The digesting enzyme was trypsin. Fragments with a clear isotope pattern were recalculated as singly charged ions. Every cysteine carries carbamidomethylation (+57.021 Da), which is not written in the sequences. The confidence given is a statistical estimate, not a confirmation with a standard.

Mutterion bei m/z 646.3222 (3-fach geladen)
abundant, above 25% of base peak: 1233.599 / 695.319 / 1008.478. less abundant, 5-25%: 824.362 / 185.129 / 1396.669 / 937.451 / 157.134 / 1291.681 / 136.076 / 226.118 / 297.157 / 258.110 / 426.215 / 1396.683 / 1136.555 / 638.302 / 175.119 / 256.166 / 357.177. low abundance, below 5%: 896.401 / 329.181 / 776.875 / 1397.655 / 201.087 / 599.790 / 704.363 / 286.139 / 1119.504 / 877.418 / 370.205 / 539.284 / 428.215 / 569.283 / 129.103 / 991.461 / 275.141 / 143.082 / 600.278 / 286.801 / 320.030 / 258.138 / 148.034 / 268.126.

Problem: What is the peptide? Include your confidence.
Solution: LAAEGVYPQALEGPDNHR
Estimated confidence: 99%

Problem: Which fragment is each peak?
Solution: 175.119: y1; 426.215: y3; 638.302: y5; 695.319: y6; 824.362: y7; 937.451: y8; 1008.478: y9; 1136.555: y10; 1233.599: y11; 1396.669: y12; 776.875: y14^2; 185.129: b2; 256.166: b3; 704.363: b7; 1396.683: b14; 991.461: y9-NH3; 1119.504: y10-NH3; 157.134: a2; 143.082: int AA; 201.087: int AE; 226.118: int PQ; 258.110: int AEG; 286.139: int EGV; 297.157: int PQA; 357.177: int AEGV; 539.284: int PQALE; 136.076: immonium Y

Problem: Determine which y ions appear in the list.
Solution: y1, y3, y5, y6, y7, y8, y9, y10, y11, y12 and y14.